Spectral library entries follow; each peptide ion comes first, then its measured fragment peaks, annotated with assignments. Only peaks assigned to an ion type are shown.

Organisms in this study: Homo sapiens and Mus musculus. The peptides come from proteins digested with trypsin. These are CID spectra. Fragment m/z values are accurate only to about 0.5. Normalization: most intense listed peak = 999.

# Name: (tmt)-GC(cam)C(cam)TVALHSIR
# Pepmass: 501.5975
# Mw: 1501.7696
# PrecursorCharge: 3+
256.7 | 270 "y4++"; 313.2 | 105 "y5++"; 348.6 | 206 "y6++"; 375.1 | 386 "y3"; 395.2 | 661 "b5-H2O++";
398.2 | 100 "y7++"; 404.1 | 187 "b5++"; 439.8 | 206 "b6++ or y8-H2O++"; 447.1 | 165 "b2"; 449.0 | 115 "y8++";
495.6 | 497 "p-H2O+++"; 512.1 | 805 "y4"; 513.1 | 182 "y4 M+1"; 564.8 | 222 "b8++"; 607.1 | 95 "b3";
608.3 | 114 "b9++ or y5-NH3"; 625.3 | 504 "y5"; 626.4 | 102 "y5 M+1"; 656.1 | 93 "b10-H2O++"; 690.2 | 244 "b4-H2O";
696.4 | 999 "y6"; 697.5 | 208 "y6 M+1"; 708.2 | 335 "b4"; 807.4 | 257 "b5"; 878.3 | 282 "b6";
991.4 | 149 "b7"
$$$$
Match probability: 0.99

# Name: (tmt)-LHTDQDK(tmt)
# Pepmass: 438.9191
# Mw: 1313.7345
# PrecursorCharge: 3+
339.8 | 148 "b4-H2O++"; 343.3 | 34 "b1"; 348.8 | 441 "b4++"; 376.3 | 156 "y1"; 412.8 | 142 "b5++";
418.3 | 78 "y5++"; 433.0 | 999 "p-H2O+++"; 470.3 | 109 "b6++"; 480.2 | 158 "b2"; 481.4 | 25 "b2 M+1";
491.4 | 209 "y2"; 619.3 | 189 "y3"; 620.3 | 33 "y3 M+1"; 696.4 | 52 "b4"; 734.5 | 53 "y4"
$$$$
Match probability: 0.99